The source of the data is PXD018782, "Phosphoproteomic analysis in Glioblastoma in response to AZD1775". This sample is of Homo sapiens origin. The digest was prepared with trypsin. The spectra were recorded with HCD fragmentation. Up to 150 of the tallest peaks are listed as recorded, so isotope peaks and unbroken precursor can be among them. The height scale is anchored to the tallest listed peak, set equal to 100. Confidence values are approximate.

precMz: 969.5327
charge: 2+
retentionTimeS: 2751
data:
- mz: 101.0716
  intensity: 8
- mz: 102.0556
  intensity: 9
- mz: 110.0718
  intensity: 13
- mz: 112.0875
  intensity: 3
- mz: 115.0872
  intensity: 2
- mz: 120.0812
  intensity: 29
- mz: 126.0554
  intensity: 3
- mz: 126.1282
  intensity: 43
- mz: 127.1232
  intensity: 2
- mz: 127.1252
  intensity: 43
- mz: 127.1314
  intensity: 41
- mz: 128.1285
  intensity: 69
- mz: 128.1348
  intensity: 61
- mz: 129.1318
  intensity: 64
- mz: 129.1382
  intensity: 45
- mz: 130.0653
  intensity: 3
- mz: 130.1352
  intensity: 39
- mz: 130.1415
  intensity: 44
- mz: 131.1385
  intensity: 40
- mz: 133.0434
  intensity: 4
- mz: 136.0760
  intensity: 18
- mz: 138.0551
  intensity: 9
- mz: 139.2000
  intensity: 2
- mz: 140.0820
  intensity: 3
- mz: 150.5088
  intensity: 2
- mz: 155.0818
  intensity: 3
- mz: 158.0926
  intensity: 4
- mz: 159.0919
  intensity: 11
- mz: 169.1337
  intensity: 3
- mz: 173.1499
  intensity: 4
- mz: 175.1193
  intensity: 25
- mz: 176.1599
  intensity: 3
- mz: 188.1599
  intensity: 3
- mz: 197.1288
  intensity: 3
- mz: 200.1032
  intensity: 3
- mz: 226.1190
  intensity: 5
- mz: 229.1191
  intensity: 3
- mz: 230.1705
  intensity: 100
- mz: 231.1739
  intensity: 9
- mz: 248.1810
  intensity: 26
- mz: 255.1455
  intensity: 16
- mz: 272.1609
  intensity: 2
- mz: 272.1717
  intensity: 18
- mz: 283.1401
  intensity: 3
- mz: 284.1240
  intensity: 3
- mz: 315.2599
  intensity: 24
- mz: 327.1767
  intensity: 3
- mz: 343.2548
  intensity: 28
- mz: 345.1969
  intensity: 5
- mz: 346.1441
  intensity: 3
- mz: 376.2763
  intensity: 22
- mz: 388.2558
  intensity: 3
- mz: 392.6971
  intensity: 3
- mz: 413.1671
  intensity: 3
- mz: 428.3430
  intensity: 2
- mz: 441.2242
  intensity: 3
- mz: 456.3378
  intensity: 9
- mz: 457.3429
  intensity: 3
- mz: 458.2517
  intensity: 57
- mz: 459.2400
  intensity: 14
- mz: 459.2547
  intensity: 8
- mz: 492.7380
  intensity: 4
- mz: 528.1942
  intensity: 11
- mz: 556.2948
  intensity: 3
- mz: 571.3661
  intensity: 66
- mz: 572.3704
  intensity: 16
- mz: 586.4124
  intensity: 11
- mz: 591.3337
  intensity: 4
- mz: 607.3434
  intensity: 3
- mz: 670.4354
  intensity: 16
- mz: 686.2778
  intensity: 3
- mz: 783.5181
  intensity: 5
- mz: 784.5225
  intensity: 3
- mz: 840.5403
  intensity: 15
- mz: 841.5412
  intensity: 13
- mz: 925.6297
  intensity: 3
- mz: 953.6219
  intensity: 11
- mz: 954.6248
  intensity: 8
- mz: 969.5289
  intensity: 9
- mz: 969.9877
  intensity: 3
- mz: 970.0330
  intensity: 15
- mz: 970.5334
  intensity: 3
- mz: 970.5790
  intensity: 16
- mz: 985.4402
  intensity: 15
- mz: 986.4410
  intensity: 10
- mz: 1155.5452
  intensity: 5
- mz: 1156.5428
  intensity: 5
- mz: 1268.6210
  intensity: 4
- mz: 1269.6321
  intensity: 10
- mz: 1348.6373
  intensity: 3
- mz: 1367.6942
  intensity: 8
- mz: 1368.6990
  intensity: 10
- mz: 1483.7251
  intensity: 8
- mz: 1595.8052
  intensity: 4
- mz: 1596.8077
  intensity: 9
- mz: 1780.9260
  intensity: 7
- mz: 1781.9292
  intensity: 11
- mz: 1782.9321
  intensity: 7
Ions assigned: y1 (175.1193) | y2 (272.1717) | y3 (458.2517) | y8 (985.4402) | y10 (1155.5452) | y11 (1268.6210) | y12 (1367.6942) | y14 (1595.8052) | b1 (343.2548) | b2 (456.3378) | b3 (571.3661) | b4 (670.4354) | b5 (783.5181) | b6 (840.5403) | b7 (953.6219) | y1-NH3 (158.0926) | y2-NH3 (255.1455) | y3-NH3 (441.2242) | a1 (315.2599) | a2 (428.3430) | a7 (925.6297) | precursor++ (969.5289) | internal PG (155.0818) | internal LD (229.1191) | internal PGE (284.1240) | internal PGEE (413.1671) | internal PGEED (528.1942) | immonium E (102.0556) | immonium R-NH3 (112.0875) | immonium W (159.0919) | intact tag (230.1705) | reporter ion (126.1282) | reporter ion (127.1232) | reporter ion (127.1252) | reporter ion (127.1314) | reporter ion (128.1285) | reporter ion (128.1348) | reporter ion (129.1318) | reporter ion (129.1382) | reporter ion (130.1352) | reporter ion (130.1415) | reporter ion (131.1385) | intact tag M+1 (231.1739) | b2 M+1 (457.3429) | y3 M+1 (459.2547) | b3 M+1 (572.3704) | b5 M+1 (784.5225) | b6 M+1 (841.5412) | b7 M+1 (954.6248) | precursor++ M+1 (970.0330) | precursor++ M+2 (970.5334) | y8 M+1 (986.4410) | y10 M+1 (1156.5428) | y12 M+1 (1368.6990)
Rank 1: [TMT6plex]-ILDVIGLPGEEDWPR - near certain, 99%
Modifications: a TMT 6/10/11-plex tag on the N-terminus | Chemical formula: C86[13C]4H141N20[15N]O26 | Backbone bonds with an ion: 10 of 14 | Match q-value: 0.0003 | From protein: Cyclin-dependent kinase 6 (CDK6, Q00534) | Measured neutral mass: 1937.051 Da